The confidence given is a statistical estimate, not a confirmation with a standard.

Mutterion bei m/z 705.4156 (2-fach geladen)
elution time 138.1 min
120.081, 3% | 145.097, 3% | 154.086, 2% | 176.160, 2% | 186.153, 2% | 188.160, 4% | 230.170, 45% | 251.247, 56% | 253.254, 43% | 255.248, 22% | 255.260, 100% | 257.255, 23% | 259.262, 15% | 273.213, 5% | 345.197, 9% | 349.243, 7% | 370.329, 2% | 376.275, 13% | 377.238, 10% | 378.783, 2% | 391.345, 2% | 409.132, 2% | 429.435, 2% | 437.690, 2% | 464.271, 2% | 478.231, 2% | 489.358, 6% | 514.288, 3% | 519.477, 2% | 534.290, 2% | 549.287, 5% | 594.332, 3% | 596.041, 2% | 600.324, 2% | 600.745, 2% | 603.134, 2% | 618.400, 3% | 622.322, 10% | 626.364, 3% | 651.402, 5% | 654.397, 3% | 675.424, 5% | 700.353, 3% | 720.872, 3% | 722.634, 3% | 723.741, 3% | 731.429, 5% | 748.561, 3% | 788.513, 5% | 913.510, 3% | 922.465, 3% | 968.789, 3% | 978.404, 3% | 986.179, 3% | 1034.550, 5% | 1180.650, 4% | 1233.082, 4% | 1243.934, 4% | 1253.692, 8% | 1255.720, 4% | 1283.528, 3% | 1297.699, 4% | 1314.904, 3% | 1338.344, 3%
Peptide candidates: {"(tmt)-FMNLGEIK(tmt)": "90%"}
Mods: a TMT 6/10/11-plex tag on the N-terminus and a TMT 6/10/11-plex tag on K8
Chemical formula: C59[13C]8H110N12[15N]2O16S
Monoisotopic mass: 1408.8154 Da
Matched intensity: 22%
Source protein: Lupus La protein (MGAL_10B084019, A0A8B6G660)
Position in protein: 210-217
Neutral mass: 1408.817 Da
Order not fixed by the main ion series: M2-N3
Marked peaks: y1 = 376.275, y2 = 489.358, y3 = 618.400, y4 = 675.424, y5 = 788.513, b1 = 377.238, b3 = 622.322, b7 = 1034.550, a1 = 349.243, a3 = 594.332, imm. F = 120.081, intact tag = 230.170

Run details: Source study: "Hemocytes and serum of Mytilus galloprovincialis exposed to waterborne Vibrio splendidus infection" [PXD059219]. Source organism: Mytilus galloprovincialis. Hemolymph pools centrifuged into hemocytes and serum; urea/thiourea/CHAPS lysis, acetone precipitation, TCEP/IAA, trypsin digestion; TMT-10plex labelling (5 control, 5 infected), high-pH reversed-phase fractionation into 8 fractions; nanoLC-MS/MS on LTQ-Orbitrap Elite. Recorded for this sample: run type: fraction series; material: hemocytes; tmt mix: 5 control and 5 Vibrio splendidus infected pools; fraction: high pH fraction 7. The enzyme used for digestion was trypsin. The mass spectrometer was LTQ Orbitrap Elite.